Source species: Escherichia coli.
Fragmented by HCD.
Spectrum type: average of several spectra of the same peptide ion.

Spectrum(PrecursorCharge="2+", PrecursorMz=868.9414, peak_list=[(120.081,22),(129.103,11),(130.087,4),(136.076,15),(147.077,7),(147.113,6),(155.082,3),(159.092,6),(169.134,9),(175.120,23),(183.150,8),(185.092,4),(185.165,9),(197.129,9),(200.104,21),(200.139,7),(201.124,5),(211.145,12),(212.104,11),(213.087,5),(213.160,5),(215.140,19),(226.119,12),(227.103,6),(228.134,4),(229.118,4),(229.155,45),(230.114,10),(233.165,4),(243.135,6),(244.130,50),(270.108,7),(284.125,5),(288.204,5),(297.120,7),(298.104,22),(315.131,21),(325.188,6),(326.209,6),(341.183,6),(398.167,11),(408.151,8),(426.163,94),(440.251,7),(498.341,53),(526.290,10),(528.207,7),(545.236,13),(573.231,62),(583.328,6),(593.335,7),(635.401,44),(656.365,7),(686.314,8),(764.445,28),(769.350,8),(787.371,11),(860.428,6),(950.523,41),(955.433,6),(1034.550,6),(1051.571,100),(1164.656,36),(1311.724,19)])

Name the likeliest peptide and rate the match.
E[-18.0106]DAQFITWEHPLIR, probability 99%

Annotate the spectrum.
- imm(F), 120.081
- imm(W), 159.092
- y(1), 175.120
- int(PL-CO), 183.150
- int(IT-H2O), 197.129
- int(AQ), 200.104
- int(PL), 211.145
- int(IT), 215.140
- a(3), 270.108
- y(2), 288.204
- b(3), 298.104
- int(DAQ), 315.131
- a(4), 398.167
- b(4)-H2O, 408.151
- b(4), 426.163
- y(4), 498.341
- y(8)²⁺, 526.290
- a(5), 545.236
- b(5), 573.231
- y(5), 635.401
- y(10)²⁺, 656.365
- b(6), 686.314
- y(6), 764.445
- b(7)-H2O, 769.350
- b(7), 787.371
- p-NH3²⁺, 860.428
- y(7), 950.523
- b(8)-H2O, 955.433
- y(8)-NH3, 1034.550
- y(8), 1051.571
- y(9), 1164.656
- y(10), 1311.724

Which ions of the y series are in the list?
y1, y2, y4, y5, y6, y7, y8, y9 and y10.

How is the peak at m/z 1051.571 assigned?
The ion y(8) accounts for m/z 1051.571: the last 8 residues (TWEHPLIR), charge 1+.

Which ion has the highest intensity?
m/z 1051.571 is due to y(8), that is, the last 8 residues (TWEHPLIR), charge 1+.